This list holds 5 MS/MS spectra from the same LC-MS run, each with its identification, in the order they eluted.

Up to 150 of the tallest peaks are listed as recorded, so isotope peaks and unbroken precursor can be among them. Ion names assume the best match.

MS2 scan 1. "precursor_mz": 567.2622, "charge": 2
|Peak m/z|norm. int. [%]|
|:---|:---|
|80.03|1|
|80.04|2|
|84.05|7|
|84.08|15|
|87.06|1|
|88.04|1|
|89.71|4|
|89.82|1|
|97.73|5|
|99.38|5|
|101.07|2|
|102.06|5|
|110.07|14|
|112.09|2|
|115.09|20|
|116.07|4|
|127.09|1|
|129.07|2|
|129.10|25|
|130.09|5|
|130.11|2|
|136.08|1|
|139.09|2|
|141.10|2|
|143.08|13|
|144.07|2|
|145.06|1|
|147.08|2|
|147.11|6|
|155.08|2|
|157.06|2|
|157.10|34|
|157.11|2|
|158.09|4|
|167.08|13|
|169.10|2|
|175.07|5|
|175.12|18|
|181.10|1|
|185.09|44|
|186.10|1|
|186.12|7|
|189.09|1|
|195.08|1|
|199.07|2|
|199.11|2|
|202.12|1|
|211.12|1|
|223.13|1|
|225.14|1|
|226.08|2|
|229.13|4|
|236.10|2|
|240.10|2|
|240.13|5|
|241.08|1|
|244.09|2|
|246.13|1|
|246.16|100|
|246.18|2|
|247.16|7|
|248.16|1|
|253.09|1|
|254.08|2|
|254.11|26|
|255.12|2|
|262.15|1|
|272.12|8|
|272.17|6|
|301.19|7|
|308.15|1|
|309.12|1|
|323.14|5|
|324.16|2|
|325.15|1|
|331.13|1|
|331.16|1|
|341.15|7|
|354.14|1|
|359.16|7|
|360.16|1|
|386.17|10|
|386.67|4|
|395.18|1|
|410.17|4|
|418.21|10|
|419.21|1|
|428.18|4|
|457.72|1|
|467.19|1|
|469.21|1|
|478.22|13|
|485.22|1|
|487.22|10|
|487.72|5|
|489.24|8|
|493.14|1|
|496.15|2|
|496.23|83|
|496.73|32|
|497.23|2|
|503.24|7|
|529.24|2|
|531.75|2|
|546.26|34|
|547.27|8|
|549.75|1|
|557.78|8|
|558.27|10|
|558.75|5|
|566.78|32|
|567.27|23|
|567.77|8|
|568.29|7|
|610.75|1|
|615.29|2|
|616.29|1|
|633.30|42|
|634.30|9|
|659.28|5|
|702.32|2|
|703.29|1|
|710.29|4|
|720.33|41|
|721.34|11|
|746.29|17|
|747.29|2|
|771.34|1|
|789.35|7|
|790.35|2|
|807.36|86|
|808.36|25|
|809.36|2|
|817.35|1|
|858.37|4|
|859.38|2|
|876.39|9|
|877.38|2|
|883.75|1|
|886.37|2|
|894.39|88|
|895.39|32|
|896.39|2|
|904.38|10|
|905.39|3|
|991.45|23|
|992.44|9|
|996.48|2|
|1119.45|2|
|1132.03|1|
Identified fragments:
ion	m/z
imm(D)	88.04
internal GA-CO	101.07
imm(R-NH3)	112.09
a2+	115.09
internal GA	129.07
internal AP-CO	141.10
b2+	143.08
internal SG	145.06
internal SS-CO	147.08
internal SS-H2O	157.06
internal PS-CO	157.10
y1-H2O+	157.11
y1-NH3+	158.09
internal PS-H2O	167.08
internal AP	169.10
internal SS	175.07
y1+	175.12
internal PS	185.09
internal PS isotope	186.10
y2-NH3+	229.13
b3+	240.13
internal AGD	244.09
y2+	246.16
y2+ isotope	247.16
y2+ 2nd isotope	248.16
internal PSS-H2O	254.11
internal PSS-H2O isotope	255.12
internal PSS	272.12
y7-H2O++	308.15
internal PSSS	359.16
internal PSSS isotope	360.16
y9-H2O++	395.18
y4+	418.21
y4+ isotope	419.21
y11-H2O++	487.22
y11-H2O++ isotope	487.72
y5+	489.24
y11++	496.23
y11++ isotope	496.73
y11++ 2nd isotope	497.23
y6-NH3+	529.24
y12++	531.75
y6+	546.26
y6+ isotope	547.27
precursor-NH3++	558.75
y7-H2O+	615.29
y7-H2O+ isotope	616.29
y7+	633.30
y7+ isotope	634.30
y8-H2O+	702.32
y8+	720.33
y8+ isotope	721.34
y9-H2O+	789.35
y9-H2O+ isotope	790.35
y9+	807.36
y9+ isotope	808.36
y9+ 2nd isotope	809.36
y10-H2O+	876.39
y10+	894.39
y10+ isotope	895.39
y10+ 2nd isotope	896.39
y11+	991.45
y11+ isotope	992.44
Best candidate: AAPSSSSGAGDAR
ID confidence: 0.99
Formula: C43H72N16O20
Calculated mass: 1132.5109 Da
Error: -0.9 ppm
Precursor neutral mass: 1132.510 Da

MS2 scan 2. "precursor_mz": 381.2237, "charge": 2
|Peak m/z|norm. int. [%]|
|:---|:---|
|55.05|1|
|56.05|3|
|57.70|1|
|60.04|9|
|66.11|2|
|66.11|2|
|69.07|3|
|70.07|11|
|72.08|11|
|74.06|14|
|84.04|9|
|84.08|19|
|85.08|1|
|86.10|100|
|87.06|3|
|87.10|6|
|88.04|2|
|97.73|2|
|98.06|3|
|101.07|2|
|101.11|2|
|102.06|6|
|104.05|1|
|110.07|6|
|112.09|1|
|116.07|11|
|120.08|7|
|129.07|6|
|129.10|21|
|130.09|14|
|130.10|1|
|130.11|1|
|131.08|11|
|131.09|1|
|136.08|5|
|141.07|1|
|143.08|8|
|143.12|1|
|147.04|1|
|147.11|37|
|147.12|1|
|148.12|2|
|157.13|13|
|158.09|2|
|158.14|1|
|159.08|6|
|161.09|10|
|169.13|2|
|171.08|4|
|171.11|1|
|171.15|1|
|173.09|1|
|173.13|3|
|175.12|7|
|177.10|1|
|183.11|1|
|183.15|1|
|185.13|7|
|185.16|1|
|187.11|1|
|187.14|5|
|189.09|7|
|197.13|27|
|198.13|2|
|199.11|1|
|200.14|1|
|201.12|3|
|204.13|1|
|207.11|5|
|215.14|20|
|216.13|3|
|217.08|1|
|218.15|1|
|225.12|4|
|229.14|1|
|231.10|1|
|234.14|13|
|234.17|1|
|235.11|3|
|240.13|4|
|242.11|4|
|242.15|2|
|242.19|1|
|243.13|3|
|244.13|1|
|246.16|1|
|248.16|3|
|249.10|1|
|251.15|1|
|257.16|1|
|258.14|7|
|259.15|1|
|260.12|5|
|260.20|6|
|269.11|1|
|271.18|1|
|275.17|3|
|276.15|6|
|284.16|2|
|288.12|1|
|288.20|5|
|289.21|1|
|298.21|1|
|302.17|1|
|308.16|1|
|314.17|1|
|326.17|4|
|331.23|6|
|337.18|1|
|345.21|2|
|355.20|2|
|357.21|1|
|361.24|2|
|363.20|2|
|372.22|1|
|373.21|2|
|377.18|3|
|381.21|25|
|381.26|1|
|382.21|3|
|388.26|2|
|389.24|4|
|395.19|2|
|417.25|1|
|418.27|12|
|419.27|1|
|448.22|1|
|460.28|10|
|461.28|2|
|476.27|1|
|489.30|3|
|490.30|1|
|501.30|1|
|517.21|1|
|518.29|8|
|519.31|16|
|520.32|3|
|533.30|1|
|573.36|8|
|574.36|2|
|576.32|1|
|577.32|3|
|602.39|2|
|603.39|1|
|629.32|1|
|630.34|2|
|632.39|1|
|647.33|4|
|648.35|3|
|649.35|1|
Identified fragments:
ion	m/z
a1+	60.04
imm(T)	74.06
imm(E-H2O)	84.04
imm(K-NH3)	84.08
imm(K-NH3) isotope	85.08
imm(L/I)	86.10
imm(L/I) isotope	87.10
imm(K)	101.11
imm(E)	102.06
y1-H2O+	129.10
y1-NH3+	130.09
y1-H2O+ isotope	130.11
y1+	147.11
y1+ isotope	148.12
a2+	161.09
b2-H2O+	171.08
b2+	189.09
y2-H2O+	258.14
y2-H2O+ isotope	259.15
y2+	276.15
b3-H2O+	284.16
internal IAI	298.21
b3+	302.17
internal AIE	314.17
a4+	345.21
b4-H2O+	355.20
precursor-H2O++	372.22
b4+	373.21
y3+	389.24
y4+	460.28
y4+ isotope	461.28
y5+	573.36
y5+ isotope	574.36
Best candidate: STIAIEK
ID confidence: 0.99
Formula: C33H60N8O12
Calculated mass: 760.4331 Da
Error: -0.3 ppm
Precursor neutral mass: 760.433 Da

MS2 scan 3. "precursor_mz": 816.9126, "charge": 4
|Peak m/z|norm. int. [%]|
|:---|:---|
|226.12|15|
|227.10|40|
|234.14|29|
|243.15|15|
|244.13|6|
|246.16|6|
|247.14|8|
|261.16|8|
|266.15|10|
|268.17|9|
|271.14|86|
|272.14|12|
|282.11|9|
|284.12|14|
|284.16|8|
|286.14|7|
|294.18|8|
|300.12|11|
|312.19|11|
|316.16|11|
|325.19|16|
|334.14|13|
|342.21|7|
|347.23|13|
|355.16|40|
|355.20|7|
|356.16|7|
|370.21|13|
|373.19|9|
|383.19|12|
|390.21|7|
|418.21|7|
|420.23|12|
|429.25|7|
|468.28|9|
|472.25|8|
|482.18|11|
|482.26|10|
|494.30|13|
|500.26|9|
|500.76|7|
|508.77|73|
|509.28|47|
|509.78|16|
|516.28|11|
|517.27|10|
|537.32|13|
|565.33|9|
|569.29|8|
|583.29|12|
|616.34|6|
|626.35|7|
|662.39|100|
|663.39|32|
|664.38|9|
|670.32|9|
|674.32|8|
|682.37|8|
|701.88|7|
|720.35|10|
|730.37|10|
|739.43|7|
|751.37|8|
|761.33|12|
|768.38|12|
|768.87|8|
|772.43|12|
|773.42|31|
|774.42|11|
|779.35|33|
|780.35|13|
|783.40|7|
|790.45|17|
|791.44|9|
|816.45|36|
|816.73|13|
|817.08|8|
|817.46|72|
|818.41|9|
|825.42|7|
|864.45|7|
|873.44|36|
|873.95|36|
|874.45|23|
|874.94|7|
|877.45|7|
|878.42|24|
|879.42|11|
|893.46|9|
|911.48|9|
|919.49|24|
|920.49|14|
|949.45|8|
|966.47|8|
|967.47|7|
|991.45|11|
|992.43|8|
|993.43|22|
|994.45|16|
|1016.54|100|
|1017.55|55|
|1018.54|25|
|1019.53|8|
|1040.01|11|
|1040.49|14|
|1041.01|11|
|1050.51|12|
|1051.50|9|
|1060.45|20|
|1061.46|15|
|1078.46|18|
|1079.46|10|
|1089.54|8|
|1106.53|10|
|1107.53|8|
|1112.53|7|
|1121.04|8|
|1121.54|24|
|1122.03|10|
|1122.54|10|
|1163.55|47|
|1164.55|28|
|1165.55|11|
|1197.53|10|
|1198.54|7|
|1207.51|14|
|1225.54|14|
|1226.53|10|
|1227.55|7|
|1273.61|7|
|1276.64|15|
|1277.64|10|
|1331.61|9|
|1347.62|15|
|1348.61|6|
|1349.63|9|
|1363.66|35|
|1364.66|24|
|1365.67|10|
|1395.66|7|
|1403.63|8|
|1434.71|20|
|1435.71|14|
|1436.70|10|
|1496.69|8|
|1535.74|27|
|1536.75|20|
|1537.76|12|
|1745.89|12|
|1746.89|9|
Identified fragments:
ion	m/z
y2+	234.14
internal PVS-H2O	266.15
internal APV	268.17
internal PDS-H2O	282.11
internal DAP	284.12
internal PVS	284.16
b3+	286.14
internal PDS	300.12
internal PAF	316.16
y3+	347.23
internal PEQ	355.16
a4+	355.20
internal PEQ isotope	356.16
b4+	383.19
internal PAFL	429.25
internal PVSLA	468.28
internal PC[+57.0215]SH	482.18
b5+	482.26
y4+	494.30
y9-NH3++	500.26
y9-NH3++ isotope	500.76
y9++	508.77
y9++ isotope	509.28
y9++ 2nd isotope	509.78
internal PAFLS	516.28
y5+	565.33
b6+	569.29
y6+	662.39
y6+ isotope	663.39
b7-H2O+	664.38
internal PEQPAF	670.32
b7+	682.37
y7-H2O+	772.43
y7-NH3+	773.42
y7-NH3+ isotope	774.42
y7+	790.45
b10-H2O+	893.46
b10+	911.48
y8+	919.49
y8+ isotope	920.49
y9+	1016.54
y9+ isotope	1017.55
b21++	1051.50
y20-NH3++	1112.53
y20++	1121.04
Best candidate: VDAPVSLATGIPC[+57.0215]SHPSIPDSFPEQPAFLSK
ID confidence: 0.99
Formula: C147H226N36O46S
Calculated mass: 3263.6173 Da
Error: +1.2 ppm
Precursor neutral mass: 3263.621 Da

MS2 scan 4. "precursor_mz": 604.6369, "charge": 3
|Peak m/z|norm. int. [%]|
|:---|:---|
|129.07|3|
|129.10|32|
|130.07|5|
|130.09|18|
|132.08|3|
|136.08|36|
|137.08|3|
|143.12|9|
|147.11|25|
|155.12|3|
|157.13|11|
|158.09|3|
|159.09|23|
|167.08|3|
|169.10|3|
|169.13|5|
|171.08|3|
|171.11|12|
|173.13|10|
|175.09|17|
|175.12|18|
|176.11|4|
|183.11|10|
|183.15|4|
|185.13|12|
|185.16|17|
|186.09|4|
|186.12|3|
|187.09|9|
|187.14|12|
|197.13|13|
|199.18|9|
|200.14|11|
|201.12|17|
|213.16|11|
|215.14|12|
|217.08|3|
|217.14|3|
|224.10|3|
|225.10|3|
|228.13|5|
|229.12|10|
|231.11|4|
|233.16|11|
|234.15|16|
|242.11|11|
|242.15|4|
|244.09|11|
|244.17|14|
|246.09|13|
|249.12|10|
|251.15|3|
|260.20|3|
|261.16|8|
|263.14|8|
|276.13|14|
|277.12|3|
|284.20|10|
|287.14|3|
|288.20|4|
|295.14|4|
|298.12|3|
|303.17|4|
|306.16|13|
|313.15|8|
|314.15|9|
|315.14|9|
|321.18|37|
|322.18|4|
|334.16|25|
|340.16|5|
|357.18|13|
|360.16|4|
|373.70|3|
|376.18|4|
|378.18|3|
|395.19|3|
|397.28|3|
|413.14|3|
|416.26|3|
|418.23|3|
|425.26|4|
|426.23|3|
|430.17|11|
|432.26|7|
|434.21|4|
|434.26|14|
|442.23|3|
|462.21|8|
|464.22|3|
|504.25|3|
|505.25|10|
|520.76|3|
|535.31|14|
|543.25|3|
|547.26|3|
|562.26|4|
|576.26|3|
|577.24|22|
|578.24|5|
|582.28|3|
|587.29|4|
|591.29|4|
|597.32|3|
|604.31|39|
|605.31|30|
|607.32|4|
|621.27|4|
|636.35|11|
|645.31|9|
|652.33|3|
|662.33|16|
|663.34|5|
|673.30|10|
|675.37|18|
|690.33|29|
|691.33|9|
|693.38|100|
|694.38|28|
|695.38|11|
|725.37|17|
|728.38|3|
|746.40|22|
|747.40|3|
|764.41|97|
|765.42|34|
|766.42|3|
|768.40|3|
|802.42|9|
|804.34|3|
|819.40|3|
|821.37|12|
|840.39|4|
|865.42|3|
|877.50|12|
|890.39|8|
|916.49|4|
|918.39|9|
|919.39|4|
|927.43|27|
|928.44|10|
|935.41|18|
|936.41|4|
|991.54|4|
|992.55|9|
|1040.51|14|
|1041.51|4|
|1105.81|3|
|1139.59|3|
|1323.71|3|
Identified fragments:
ion	m/z
internal AG	129.07
y1-H2O+	129.10
y1-NH3+	130.09
y1+	147.11
internal IA-CO	157.13
imm(W)	159.09
internal LS-CO	173.13
internal LS-H2O	183.11
internal IA	185.13
internal TL-CO	187.14
internal TL-H2O	197.13
internal NI-CO	200.14
internal LS	201.12
internal TL	215.14
internal NI	228.13
internal DL	229.12
y2+	234.15
internal IAG	242.15
internal QD	244.09
internal MN	246.09
y3-H2O+	303.17
a2+	306.16
internal WQ	315.14
y3+	321.18
y3+ isotope	322.18
b2+	334.16
internal QDL	357.18
internal DLM	360.16
y8-H2O++	373.70
internal WQD	430.17
y4+	434.26
b3+	462.21
y5+	535.31
internal WQDL	543.25
b4+	577.24
b4+ isotope	578.24
y6+	636.35
a5+	662.33
a5+ isotope	663.34
b5-NH3+	673.30
y7-H2O+	675.37
b5+	690.33
b5+ isotope	691.33
y7+	693.38
y7+ isotope	694.38
y7+ 2nd isotope	695.38
y8-H2O+	746.40
y8-H2O+ isotope	747.40
y8+	764.41
y8+ isotope	765.42
y8+ 2nd isotope	766.42
b6-NH3+	804.34
b6+	821.37
y9+	877.50
b7-NH3+	918.39
b7-NH3+ isotope	919.39
b7+	935.41
b7+ isotope	936.41
y10+	991.54
Best candidate: FWQDLMNIAGTTLSSK
ID confidence: 0.99
Formula: C81H126N20O25S
Calculated mass: 1810.8924 Da
Error: -1.9 ppm
Precursor neutral mass: 1810.889 Da

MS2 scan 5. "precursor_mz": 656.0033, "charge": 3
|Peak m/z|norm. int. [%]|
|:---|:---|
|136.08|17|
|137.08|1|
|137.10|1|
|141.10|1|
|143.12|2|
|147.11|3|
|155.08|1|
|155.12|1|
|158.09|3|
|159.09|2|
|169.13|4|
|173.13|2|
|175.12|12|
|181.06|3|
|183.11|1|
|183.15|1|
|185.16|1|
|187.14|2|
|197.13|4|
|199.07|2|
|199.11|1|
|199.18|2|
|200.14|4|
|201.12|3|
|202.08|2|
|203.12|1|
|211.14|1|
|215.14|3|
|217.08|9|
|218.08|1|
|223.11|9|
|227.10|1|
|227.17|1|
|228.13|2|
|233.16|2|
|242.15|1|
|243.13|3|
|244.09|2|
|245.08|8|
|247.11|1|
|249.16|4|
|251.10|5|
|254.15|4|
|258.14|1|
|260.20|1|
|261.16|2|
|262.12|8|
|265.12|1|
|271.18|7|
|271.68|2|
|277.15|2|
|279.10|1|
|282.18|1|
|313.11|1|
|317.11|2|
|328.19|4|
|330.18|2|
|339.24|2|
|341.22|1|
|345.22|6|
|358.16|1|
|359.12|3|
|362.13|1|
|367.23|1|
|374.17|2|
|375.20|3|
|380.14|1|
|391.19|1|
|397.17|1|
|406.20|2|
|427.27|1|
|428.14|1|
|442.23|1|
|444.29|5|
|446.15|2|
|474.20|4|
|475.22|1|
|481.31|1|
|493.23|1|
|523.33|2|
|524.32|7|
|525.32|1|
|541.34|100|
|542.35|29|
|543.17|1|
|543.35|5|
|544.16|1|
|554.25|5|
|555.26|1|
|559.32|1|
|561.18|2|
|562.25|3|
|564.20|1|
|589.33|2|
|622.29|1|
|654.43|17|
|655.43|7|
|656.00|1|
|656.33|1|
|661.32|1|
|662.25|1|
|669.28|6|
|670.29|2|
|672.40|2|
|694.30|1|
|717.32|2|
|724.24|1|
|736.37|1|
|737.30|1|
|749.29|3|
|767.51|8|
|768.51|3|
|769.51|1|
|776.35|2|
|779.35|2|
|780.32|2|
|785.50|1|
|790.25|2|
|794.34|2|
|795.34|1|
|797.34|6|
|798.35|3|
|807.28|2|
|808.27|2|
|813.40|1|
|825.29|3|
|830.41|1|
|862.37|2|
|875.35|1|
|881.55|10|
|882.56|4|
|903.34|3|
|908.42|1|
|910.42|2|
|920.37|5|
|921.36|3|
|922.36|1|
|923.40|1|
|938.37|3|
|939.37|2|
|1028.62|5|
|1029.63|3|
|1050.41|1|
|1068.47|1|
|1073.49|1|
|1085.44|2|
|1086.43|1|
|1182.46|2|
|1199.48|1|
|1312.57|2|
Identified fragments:
ion	m/z
imm(Y)	136.08
imm(Y) isotope	137.08
y1-NH3+	158.09
internal PV-CO	169.13
y1+	175.12
internal IP-CO	183.15
internal TL-CO	187.14
internal PV	197.13
internal LI-CO	199.18
internal NL-CO	200.14
internal NS	202.08
internal IP	211.14
internal TL	215.14
a2+	217.08
a2+ isotope	218.08
internal LI	227.17
internal NL	228.13
internal LF-CO	233.16
internal EN	244.09
b2+	245.08
internal YT-H2O	247.11
internal DY-CO	251.10
internal PVG	254.15
internal LF	261.16
internal FN	262.12
internal YT	265.12
y5++	271.18
y5++ isotope	271.68
internal DY	279.10
internal NSD	317.11
y3-NH3+	328.19
internal NLI	341.22
y3+	345.22
b3+	359.12
internal DYT-H2O	362.13
internal IPVG	367.23
internal LFN	375.20
internal DYT	380.14
y4-NH3+	427.27
b4-H2O+	428.14
y4+	444.29
b4+	446.15
y5-NH3+	524.32
y5-NH3+ isotope	525.32
y5+	541.34
y5+ isotope	542.35
b5-H2O+	543.17
y5+ 2nd isotope	543.35
b5-NH3+	544.16
b5+	561.18
precursor+++	656.00
precursor+++ isotope	656.33
b6+	724.24
y7+	767.51
y7+ isotope	768.51
y7+ 2nd isotope	769.51
b7-H2O+	807.28
b7-NH3+	808.27
b7+	825.29
y8+	881.55
y8+ isotope	882.56
b8-H2O+	920.37
b8-H2O+ isotope	921.36
b8-H2O+ 2nd isotope	922.36
b8+	938.37
b8+ isotope	939.37
y9+	1028.62
y9+ isotope	1029.63
b9+	1085.44
b10-NH3+	1182.46
b10+	1199.48
b11+	1312.57
Best candidate: DENSDYTLFNLIPVGLR
ID confidence: 0.99
Formula: C88H136N22O29
Calculated mass: 1964.9844 Da
Error: +1.9 ppm
Precursor neutral mass: 1964.988 Da

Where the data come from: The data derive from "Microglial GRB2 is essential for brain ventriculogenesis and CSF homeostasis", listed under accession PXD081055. This one is from Mus musculus. Sample conditions: material: whole brain; genotype: wild type (Grb2 fl/fl control). Peptides were generated by digestion with trypsin. Acquired on Q Exactive Plus with HCD.